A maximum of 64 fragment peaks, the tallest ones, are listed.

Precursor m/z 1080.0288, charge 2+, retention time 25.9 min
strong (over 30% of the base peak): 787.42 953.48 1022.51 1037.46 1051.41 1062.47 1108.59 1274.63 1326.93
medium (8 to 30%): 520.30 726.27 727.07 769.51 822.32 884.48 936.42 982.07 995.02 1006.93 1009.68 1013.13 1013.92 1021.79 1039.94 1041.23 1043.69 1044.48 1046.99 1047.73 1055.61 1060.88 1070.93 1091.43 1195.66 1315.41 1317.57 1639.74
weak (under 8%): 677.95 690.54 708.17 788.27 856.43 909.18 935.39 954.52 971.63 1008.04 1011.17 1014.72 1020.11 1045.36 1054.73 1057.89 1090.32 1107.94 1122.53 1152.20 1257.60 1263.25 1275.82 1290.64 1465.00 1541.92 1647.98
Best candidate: (tmt)-NSYNNSQAPS(ph)PGLGSK(tmt) - 99%
Modified residues: a TMT 6/10/11-plex tag on the N-terminus, phosphorylation on S10 and a TMT 6/10/11-plex tag on K16; Molecular formula: C83[13C]8H146N23[15N]2O33P; Mass error: -1.4 ppm; Share of listed intensity explained: 51%; Bonds covered: 7 of 15; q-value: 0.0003; Order taken from the database: N1-N4, S6-Q7, P9-S10, G12-L13, G14-K16
Peak annotations: 520.30 is y3, 690.54 is y5, 787.42 is y6, 1051.41 is y8, 1122.53 is y9, 726.27 is y12++, 822.32 is b5, 1037.46 is b7, 1108.59 is b8, 1639.74 is b13, 769.51 is y6-H2O, 856.43 is y7-H3PO4, 936.42 is y7-H2O, 953.48 is y8-H3PO4, 1091.43 is b8-NH3, 1274.63 is b10-H3PO4, 1541.92 is b13-H3PO4, 1070.93 is prec-H2O++, 788.27 is y6 13C, 1275.82 is b10-H3PO4 13C

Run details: The sample originates from Homo sapiens. Conditions of this sample: strain: HEK293T; material: cells; extract: phosphopeptide enrichment (Fe-NTA); fraction: 5. The digest was prepared with trypsin. Data were collected with CID fragmentation on Orbitrap Fusion Lumos. Fragment tolerance: 0.5 m/z.